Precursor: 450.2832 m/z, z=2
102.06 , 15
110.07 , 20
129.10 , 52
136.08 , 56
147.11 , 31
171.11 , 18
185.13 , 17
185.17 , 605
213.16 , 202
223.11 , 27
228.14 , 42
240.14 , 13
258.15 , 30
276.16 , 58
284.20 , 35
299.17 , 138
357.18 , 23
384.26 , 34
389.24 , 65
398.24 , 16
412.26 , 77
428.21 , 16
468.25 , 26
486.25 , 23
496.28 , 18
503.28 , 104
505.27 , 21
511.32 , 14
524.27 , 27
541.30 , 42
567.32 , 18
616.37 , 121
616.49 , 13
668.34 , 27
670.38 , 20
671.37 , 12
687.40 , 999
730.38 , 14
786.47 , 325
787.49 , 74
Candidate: IVALNLEK
Assignment confidence: almost certain
Modified residues: none | Calculated monoisotopic mass: 898.5488 Da | Cleavages seen: 7 of 7 | Precursor neutral mass: 898.552 Da | Residues the ladder does not order: none
Peaks accounted for: 102.06 Imm-E, 129.10 y1-H2O, 147.11 y1, 171.11 int. VA, 185.17 a2, 213.16 b2, 228.14 int. LN, 258.15 y2-H2O, 276.16 y2, 284.20 b3, 299.17 int. ALN, 357.18 int. NLE, 389.24 y3, 398.24 int. VALN, 412.26 int. ALNL, 486.25 y4-NH3, 503.28 y4, 511.32 b5, 616.37 y5, 670.38 y6-NH3, 687.40 y6, 786.47 y7

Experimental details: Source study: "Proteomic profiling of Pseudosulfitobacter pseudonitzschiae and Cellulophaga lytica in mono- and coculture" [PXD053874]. The study covers Cellulophaga lytica and Pseudosulfitobacter pseudonitzschiae. The sample: material: cells from agar colonies; medium: RMAR agar (1.2% agar). Proteolysis: trypsin. Acquisition: HCD on Orbitrap Exploris 480.